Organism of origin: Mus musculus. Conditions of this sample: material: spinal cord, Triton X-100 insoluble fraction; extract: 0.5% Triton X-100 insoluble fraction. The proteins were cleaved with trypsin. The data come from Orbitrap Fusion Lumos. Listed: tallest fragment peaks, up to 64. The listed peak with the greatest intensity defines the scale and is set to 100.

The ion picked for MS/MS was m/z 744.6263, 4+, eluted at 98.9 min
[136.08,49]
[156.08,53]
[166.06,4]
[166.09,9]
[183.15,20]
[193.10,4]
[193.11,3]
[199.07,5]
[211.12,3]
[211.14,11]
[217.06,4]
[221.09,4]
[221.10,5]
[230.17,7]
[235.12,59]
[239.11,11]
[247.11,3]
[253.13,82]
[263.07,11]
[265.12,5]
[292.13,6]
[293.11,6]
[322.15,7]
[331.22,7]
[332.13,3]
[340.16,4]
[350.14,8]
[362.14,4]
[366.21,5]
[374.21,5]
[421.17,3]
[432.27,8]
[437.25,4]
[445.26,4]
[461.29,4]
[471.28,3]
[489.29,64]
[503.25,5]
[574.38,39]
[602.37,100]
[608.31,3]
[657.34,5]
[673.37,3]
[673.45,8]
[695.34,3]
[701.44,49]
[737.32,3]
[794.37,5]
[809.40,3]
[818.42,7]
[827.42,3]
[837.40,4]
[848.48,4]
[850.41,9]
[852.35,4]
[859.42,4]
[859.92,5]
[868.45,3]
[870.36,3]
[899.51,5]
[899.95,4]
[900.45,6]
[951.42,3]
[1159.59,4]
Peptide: (tmt)-TTGIVM(ox)DSGDGVTHTVPIYEGYALPH (prob. 99%)
Modifications: a TMT 6/10/11-plex tag on the N-terminus and oxidation on M6
Mass error: +5.9 ppm
Matched intensity: 91%
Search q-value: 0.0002
Measured neutral mass: 2974.476 Da
Termini: one end was not made by the enzyme
Ion assignments:
136.08: Imm-Y
156.08: y1+
183.15: PI-CO internal
193.10: GY-CO internal
211.12: TH-CO internal
211.14: PI internal
221.09: GY internal
221.10: TH-H2O internal
230.17: whole tag
235.12: y2-H2O+
239.11: TH internal
247.11: VM(ox) internal
253.13: y2+
263.07: M(ox)D internal
265.12: YE-CO internal
292.13: GYA internal
293.11: YE internal
322.15: THT-H2O internal
331.22: b1+
332.13: YEG-H2O internal
340.16: THT internal
350.14: YEG internal
362.14: VM(ox)D internal
366.21: y3+
374.21: PIY internal
421.17: EGYA internal
432.27: b2+
437.25: y4+
461.29: a3+
471.28: b3-H2O+
489.29: b3+
503.25: PIYE internal
574.38: a4+
602.37: b4+
657.34: y6+
673.45: a5+
701.44: b5+
848.48: b6+
850.41: b15-H2O++
859.42: b15++
859.92: b15++ 13C
868.45: y16-H2O++
899.51: b7-CH4SO+
899.95: b16-H2O++
900.45: b16-H2O++ 13C
1159.59: y10+